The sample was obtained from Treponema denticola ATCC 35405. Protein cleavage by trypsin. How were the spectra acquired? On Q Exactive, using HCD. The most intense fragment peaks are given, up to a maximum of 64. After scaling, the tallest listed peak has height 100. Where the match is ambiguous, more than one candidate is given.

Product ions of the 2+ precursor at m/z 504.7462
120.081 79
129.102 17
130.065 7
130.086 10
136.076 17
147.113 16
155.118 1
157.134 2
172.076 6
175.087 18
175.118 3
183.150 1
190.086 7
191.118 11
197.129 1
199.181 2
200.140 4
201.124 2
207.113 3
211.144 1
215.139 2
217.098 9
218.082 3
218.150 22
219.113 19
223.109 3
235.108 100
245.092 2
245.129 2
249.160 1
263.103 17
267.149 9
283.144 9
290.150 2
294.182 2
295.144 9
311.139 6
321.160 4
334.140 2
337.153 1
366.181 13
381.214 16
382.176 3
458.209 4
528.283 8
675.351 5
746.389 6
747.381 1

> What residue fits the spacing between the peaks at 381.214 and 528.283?
The spacing comes out at 147.069. That corresponds to phenylalanine (F), residue mass 147.068.

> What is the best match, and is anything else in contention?
DFAFFYAK
P(correct): 0.99

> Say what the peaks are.
147.113 is y1, 218.150 is y2, 381.214 is y3, 528.283 is y4, 675.351 is y5, 746.389 is y6, 263.103 is b2, 334.140 is b3, 129.102 is y1-H2O, 130.086 is y1-NH3, 200.140 is y2-H2O, 201.124 is y2-NH3, 245.092 is b2-H2O, 235.108 is a2, 191.118 is FA-CO internal, 219.113 is FA internal, 267.149 is FF-CO internal, 283.144 is FY-CO internal, 295.144 is FF internal, 311.139 is FY internal, 366.181 is FAF internal, 382.176 is FYA internal, 458.209 is FFY internal, 120.081 is immonium F, 136.076 is immonium Y

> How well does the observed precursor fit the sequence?
theoretical_mz=504.7449; error=+2.6 ppm.

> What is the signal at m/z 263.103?
That peak, m/z 263.103, is b2: the first 2 residues (DF), charge 1+.